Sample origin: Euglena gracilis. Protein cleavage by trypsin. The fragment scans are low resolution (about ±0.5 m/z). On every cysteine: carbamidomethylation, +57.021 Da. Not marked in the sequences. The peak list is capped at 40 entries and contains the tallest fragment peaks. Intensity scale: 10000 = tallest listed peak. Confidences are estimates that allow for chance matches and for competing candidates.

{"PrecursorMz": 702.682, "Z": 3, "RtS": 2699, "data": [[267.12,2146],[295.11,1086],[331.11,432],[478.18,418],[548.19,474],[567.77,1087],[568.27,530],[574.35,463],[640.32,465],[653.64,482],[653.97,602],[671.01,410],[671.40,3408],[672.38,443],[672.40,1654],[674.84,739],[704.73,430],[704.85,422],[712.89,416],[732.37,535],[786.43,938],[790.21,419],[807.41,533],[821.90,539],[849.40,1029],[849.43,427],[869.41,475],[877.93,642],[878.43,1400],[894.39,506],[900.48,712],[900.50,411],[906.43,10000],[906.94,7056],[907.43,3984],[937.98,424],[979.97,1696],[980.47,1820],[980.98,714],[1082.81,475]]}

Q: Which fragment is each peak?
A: 267.12 (a2) | 295.11 (b2) | 567.77 (y10²⁺) | 574.35 (y5) | 671.40 (y6) | 672.38 (y6 13C) | 674.84 (y12²⁺) | 732.37 (y13²⁺) | 786.43 (y7) | 849.40 (y15²⁺) | 878.43 (y16²⁺) | 900.48 (y8) | 906.43 (y17²⁺) | 980.47 (y18²⁺)

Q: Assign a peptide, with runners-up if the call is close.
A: FFGGSFDTLSFNDPATVKR - 99%